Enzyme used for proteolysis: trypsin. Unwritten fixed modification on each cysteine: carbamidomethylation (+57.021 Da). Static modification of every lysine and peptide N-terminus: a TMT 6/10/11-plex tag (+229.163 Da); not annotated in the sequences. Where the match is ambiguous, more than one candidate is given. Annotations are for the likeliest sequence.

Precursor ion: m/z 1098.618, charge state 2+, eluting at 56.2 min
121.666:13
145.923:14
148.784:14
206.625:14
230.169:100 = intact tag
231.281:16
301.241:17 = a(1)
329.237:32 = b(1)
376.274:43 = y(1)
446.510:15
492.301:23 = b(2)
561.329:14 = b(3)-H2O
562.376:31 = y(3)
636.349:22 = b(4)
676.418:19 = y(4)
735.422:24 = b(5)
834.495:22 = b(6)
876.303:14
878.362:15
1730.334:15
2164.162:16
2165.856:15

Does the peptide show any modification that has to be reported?
None.

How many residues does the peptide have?
The peptide is 17 residues long.

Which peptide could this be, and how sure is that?
VYSGVVNSGDTVLNSVK 99%

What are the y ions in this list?
y1, y3 and y4.

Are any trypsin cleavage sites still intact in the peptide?
Count: 0.